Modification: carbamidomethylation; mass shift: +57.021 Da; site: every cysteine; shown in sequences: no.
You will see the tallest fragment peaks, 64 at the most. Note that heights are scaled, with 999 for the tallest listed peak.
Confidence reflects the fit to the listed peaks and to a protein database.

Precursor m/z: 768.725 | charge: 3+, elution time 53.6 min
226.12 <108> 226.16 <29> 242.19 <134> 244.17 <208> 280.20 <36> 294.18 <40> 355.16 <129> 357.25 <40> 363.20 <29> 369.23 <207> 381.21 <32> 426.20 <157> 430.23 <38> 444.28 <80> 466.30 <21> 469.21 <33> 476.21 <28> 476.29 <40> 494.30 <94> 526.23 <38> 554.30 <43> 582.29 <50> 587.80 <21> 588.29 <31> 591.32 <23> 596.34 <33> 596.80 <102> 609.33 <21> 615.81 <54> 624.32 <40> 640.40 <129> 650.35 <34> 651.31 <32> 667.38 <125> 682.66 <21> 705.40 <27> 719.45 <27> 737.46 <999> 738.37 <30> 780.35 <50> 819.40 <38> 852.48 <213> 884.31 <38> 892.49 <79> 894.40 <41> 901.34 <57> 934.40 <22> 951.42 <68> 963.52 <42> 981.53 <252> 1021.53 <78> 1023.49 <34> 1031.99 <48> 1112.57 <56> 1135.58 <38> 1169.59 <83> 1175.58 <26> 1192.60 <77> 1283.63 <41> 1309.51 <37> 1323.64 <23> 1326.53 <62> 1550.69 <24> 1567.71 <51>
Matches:
* LKPQEAPQENGMEDPPVSLPK | high
Modified residues: none; Formula: C100H162N26O34S; Monoisotopic mass: 2303.1467 Da; Matched intensity: 82%; Source protein: Nucleolar protein 56 (Nop56, G3H451); Organism: Cricetulus griseus; Order not fixed by the main ion series: L1-K2, P3-E5, P7-Q8, P16-V17, P20-K21
Fragment assignments:
* 226.12 = PQ internal
* 226.16 = y2-H2O
* 242.19 = b2
* 244.17 = y2
* 294.18 = PPV internal
* 355.16 = PQE internal
* 357.25 = y3
* 369.23 = y7++
* 381.21 = PPVS internal
* 426.20 = PQEA internal
* 444.28 = y4
* 469.21 = PQEN internal
* 494.30 = PPVSL internal
* 526.23 = PQENG internal
* 587.80 = b11-H2O++
* 588.29 = b11-NH3++
* 596.34 = b5
* 596.80 = b11++
* 640.40 = y6
* 650.35 = b6-NH3
* 651.31 = PQEAPQ internal
* 667.38 = b6
* 719.45 = y7-H2O
* 737.46 = y7
* 819.40 = y15++
* 852.48 = y8
* 892.49 = b8
* 963.52 = y9-H2O
* 981.53 = y9
* 1021.53 = b9
* 1023.49 = y19-NH3++
* 1031.99 = y19++
* 1112.57 = y10
* 1135.58 = b10
* 1169.59 = y11
* 1175.58 = b11-NH3
* 1192.60 = b11
* 1283.63 = y12
* 1323.64 = b12
* 1550.69 = b14-NH3
* 1567.71 = b14

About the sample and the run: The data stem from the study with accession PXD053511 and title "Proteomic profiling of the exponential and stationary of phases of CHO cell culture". Sampled organism(s): Cricetulus griseus. Recorded for this sample: strain: CHO-K1GS (non-antibody producing); material: cell pellet; medium: CD FortiCHO with 4 mM L-glutamine; treatment: cycloheximide before harvest; dose: 100 µg/ml for 5 min; time: 96 h (exponential phase). Digestion enzyme: trypsin. The instrument in this experiment was Orbitrap Eclipse; ions were fragmented by HCD.